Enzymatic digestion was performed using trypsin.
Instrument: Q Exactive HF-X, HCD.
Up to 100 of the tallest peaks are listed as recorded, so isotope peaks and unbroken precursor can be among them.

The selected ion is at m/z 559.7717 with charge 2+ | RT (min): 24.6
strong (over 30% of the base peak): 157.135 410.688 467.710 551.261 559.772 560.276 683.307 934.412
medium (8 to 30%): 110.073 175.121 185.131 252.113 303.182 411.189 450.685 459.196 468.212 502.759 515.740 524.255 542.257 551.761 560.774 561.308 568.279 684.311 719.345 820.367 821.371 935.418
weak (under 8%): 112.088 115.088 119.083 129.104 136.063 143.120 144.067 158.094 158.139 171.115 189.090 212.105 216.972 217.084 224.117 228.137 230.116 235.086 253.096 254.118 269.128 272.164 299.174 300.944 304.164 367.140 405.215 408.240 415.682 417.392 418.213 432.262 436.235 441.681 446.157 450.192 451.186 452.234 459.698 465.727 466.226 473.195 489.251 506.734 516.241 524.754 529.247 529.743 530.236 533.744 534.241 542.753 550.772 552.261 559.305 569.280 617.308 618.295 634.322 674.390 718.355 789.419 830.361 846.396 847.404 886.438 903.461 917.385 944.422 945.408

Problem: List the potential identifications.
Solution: ALNHDYTER (99%)

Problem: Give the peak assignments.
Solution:
y1	175.121
y2	304.164
y3	405.215
y4	568.279
y5	683.307
y6	820.367
y6++	410.688
y7	934.412
y7++	467.710
y8++	524.255
b2	185.131
b3	299.174
b4	436.235
b5	551.261
b8	944.422
y1-NH3	158.094
y7-NH3	917.385
y7-NH3++	459.196
y8-NH3++	515.740
a2	157.135
a4	408.240
precursor++	559.772
NH-CO internal	224.117
LN internal	228.137
NH internal	252.113
HD internal	253.096
NHD internal	367.140
Imm-H	110.073
Imm-R-NH3	112.088
a2 13C	158.139
y6++ 13C	411.189
y7-NH3++ 13C	459.698
y7++ 13C	468.212
y8-NH3++ 13C	516.241
y8++ 13C	524.754
b5 13C	552.261
precursor++ 13C	560.276
precursor++ 13C2	560.774
y4 13C	569.280
y5 13C	684.311
y6 13C	821.371
y7 13C	935.418

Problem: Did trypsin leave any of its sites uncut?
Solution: Count: 0.